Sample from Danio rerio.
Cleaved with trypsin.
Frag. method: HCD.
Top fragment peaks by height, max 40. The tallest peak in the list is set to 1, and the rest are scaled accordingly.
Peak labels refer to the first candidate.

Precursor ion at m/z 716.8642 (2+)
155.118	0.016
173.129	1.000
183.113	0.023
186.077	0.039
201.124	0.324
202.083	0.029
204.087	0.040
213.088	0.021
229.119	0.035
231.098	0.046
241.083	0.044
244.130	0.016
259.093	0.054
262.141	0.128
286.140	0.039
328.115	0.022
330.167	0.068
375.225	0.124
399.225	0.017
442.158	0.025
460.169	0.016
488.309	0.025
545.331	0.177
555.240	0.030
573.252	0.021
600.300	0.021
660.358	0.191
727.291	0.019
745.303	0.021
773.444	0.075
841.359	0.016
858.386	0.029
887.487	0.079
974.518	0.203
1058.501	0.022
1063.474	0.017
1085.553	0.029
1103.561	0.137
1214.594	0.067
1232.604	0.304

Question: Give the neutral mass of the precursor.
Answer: That works out to 1431.714 Da: (m/z − 1.00728) × 2.

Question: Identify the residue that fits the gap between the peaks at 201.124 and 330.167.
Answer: The interval measures 129.043 and matches glutamate (E), residue mass 129.043.

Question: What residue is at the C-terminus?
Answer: Lysine, K.

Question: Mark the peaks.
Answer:
262.14  y2+
375.23  y3+
488.31  y4+
545.33  y5+
660.36  y6+
773.44  y7+
887.49  y8+
974.52  y9+
1103.56  y10+
1232.60  y11+
201.12  b2+
330.17  b3+
1058.50  b10+
244.13  y2-H2O+
1085.55  y10-H2O+
1214.59  y11-H2O+
183.11  b2-H2O+
173.13  a2+
202.08  internal SN
229.12  internal VE
231.10  internal EE-CO
241.08  internal EE-H2O
259.09  internal EE
286.14  internal IDG
399.23  internal IDGI
460.17  internal EESN

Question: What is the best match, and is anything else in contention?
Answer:
1. TVEESNIDGIIDK | 0.99

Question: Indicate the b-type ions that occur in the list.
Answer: b2, b3 and b10.

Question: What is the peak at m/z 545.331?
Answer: m/z 545.331 corresponds to y5+, i.e. the last 5 residues (GIIDK), charge 1+.

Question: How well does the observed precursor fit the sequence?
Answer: A theoretical m/z of 716.8619 puts the error at +3.2 ppm.